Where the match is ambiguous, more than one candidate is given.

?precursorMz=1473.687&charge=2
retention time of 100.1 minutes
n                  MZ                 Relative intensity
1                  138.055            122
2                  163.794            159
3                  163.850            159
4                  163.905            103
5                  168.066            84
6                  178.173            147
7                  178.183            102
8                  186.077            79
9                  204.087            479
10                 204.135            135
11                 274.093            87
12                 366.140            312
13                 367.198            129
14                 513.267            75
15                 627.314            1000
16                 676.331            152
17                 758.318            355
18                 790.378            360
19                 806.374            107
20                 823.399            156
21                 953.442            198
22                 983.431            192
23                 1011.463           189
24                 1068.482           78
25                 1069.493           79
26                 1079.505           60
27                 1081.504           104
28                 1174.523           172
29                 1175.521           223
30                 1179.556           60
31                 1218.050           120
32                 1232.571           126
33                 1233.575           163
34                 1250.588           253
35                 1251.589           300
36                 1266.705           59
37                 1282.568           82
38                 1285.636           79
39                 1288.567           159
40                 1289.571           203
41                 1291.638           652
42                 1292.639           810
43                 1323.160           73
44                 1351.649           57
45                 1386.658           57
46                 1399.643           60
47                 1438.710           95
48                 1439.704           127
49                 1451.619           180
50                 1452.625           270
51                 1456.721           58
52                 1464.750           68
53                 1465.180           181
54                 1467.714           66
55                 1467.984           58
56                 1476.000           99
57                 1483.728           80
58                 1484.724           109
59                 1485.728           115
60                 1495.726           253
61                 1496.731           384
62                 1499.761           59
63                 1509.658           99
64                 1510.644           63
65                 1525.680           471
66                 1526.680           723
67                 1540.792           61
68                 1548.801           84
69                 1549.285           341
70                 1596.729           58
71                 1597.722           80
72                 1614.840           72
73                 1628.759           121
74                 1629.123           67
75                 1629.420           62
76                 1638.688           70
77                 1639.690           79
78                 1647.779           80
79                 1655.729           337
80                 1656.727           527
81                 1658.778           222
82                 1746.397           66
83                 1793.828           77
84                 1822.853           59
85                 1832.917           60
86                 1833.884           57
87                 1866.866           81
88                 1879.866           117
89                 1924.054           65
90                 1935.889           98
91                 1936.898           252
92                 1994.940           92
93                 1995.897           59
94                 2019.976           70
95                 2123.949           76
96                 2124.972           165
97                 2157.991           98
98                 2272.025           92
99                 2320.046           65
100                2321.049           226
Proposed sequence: VGNIEYFGMGGYYGFPLQYYPYYGK
Confidence in the match: confident, 99%
Modifications: none | Matched intensity: 44% | Observed mass: 2945.359 Da
Peak assignments: 204.135 is y2; 367.198 is y3; 513.267 is b5; 627.314 is y5; 676.331 is b6; 790.378 is y6; 806.374 is b7-NH3; 823.399 is b7; 953.442 is y7; 1011.463 is b9; 1068.482 is b10; 1069.493 is b10 iso1; 1081.504 is y8; 1288.567 is b12; 1289.571 is b12 iso1; 1291.638 is y10; 1292.639 is y10 iso1; 1438.710 is y11; 1439.704 is y11 iso1; 1451.619 is b13; 1452.625 is b13 iso1; 1495.726 is y12; 1496.731 is y12 iso1; 1638.688 is b15-NH3; 1639.690 is b15-NH3 iso1; 1655.729 is b15; 1656.727 is b15 iso1; 1658.778 is y13; 1935.889 is y16; 2123.949 is y18; 2320.046 is b20

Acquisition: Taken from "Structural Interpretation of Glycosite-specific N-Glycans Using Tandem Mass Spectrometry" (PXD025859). The sample: organism: Mus musculus; material: brain; treatment: untreated; extract: MAX glycopeptide enrichment. Protease used: trypsin. Mass spectrometer Orbitrap Fusion Lumos, fragmentation HCD.